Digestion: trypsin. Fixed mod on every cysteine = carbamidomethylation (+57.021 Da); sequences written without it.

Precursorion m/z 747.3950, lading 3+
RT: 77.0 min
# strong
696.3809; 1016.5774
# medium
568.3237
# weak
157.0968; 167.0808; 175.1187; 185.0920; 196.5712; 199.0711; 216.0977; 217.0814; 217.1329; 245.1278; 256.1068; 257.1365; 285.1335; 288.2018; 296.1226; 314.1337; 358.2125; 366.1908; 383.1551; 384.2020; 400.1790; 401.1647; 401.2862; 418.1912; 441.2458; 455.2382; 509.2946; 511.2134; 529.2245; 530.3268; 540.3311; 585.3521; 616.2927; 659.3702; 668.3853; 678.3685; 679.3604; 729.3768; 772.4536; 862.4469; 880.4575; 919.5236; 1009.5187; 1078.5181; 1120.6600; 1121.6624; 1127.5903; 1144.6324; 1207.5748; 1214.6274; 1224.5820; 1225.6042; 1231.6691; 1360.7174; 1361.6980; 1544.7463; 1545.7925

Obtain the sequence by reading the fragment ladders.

From precursor m/z 747.3950 and charge 3+, the neutral mass comes to 2239.163 Da.

Here is the y series, read from the C-terminus and starting from water plus a proton (19.018):
y1 175.1187: +156.1009 = R
y2 288.2018: +113.0831 = L/I
y3 401.2862: +113.0844 = L/I
y4 530.3268: +129.0406 = E
y5 659.3702: +129.0434 = E
y6 772.4536: +113.0834 = L/I
y7 919.5236: +147.0700 = F
y8 1016.5774: +97.0538 = P
y9 1144.6324: +128.0550 = Q
y10 1231.6691: +87.0367 = S
y11 1360.7174: +129.0483 = E
Going from the last y ion to the whole peptide (MH+): 879.45 = a stretch of undetermined residues

b ions read from the N-terminal end; the starting point is a proton (1.007):
b2 285.1335: +284.1262 = maybe F + H; order not shown
b3 384.2020: +99.0685 = V
b4 455.2382: +71.0362 = A
b5 568.3237: +113.0855 = L/I
b6 696.3809: +128.0572 = Q
b8 880.4575: +184.0766 = maybe P + S; order not shown

From these steps alone: <284.1262>VALQ<184.0766>ESQPFLEELLR. Leu and Ile weigh the same, so both are written L.

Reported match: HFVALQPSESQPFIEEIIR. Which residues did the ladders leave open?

284.1262 Da is HF, whose residues add up to 284.127.
184.0766 Da is PS, whose residues add up to 184.085.
Total: 2239.164 Da calculated, 2239.163 Da from the precursor.

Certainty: confident, 99%
Peak labels: 1016.5774 (y8) | 696.3809 (b6) | 568.3237 (b5) | 772.4536 (y6) | 455.2382 (b4) | 659.3702 (y5) | 296.1226 (int. PSE-H2O) | 919.5236 (y7) | 285.1335 (b2) | 529.2245 (int. PSESQ) | 245.1278 (int. PF) | 217.1329 (int. PF-CO) | 1231.6691 (y10) | 314.1337 (int. PSE) | 530.3268 (y4) | 384.2020 (b3) | 167.0808 (int. PS-H2O) | 1144.6324 (y9) | 175.1187 (y1) | 185.0920 (int. PS) | 366.1908 (b3-H2O) | 401.1647 (int. PSES) | 216.0977 (int. SQ) | 540.3311 (a5) | 668.3853 (a6) | 1078.5181 (b10-H2O) | 257.1365 (a2) | 401.2862 (y3) | 880.4575 (b8) | 1207.5748 (b11-NH3) | 616.2927 (int. PFIEE) | 862.4469 (b8-H2O) | 157.0968 (int. PS-CO) | 199.0711 (int. SE-H2O) | 1214.6274 (y10-NH3) | 358.2125 (int. PFI) | 288.2018 (y2) | 217.0814 (int. SE) | 678.3685 (b6-H2O) | 729.3768 (int. PFIEEI) | 679.3604 (b6-NH3) | 1360.7174 (y11)